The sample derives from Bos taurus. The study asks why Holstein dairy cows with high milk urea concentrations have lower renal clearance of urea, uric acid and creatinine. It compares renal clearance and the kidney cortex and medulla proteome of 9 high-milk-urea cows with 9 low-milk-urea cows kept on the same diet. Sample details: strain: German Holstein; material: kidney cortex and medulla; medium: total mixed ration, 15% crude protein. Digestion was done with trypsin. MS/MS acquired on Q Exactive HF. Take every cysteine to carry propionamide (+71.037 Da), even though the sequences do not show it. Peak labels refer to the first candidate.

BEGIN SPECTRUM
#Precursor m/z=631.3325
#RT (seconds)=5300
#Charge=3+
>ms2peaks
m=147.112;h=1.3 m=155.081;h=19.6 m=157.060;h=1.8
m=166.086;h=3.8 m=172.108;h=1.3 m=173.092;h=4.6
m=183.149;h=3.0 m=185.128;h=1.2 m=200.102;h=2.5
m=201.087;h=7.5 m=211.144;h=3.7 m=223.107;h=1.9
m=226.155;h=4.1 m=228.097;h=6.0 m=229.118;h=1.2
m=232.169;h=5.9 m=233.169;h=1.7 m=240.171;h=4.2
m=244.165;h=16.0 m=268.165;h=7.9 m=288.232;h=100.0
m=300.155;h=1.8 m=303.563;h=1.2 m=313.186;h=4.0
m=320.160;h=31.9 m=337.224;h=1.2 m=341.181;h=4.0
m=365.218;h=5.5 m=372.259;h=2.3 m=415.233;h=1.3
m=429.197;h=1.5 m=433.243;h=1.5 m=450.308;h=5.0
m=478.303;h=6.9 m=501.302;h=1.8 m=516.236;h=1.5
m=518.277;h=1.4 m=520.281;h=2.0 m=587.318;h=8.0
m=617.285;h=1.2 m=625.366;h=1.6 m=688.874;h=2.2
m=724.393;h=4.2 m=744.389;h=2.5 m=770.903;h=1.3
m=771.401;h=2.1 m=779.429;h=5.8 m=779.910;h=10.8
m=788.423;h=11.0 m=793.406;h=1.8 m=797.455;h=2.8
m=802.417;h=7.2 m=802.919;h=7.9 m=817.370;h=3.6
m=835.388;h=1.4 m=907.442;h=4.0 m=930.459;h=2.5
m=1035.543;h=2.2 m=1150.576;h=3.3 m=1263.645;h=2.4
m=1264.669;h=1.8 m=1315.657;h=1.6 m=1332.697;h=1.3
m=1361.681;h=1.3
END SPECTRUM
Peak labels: 166.086 y(1) +F; 223.107 y(2) +G; 320.160 y(3) +P; 433.243 y(4) +L; 587.318 y(6) +PG; 797.455 y(8) +PL; 201.087 b(2) +AE; 300.155 b(3) +V; 429.197 b(4) +E; 835.388 b(8); 415.233 y(4)-H2O; 817.370 b(8)-H2O; 930.459 b(9)-H2O; 173.092 a(2); 268.165 internal LPG; 365.218 internal PLPG; 478.303 internal PLPGL
Top hit: AEVESFATLFPLPGLPGF (prob. 0.99)
Modifications: none | Elemental formula: C92H134N18O25 | Bond coverage: 10 of 17 | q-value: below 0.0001 | From protein: Serine hydroxymethyltransferase, cytosolic (SHMT1, Q5E9P9) | Species: Bos taurus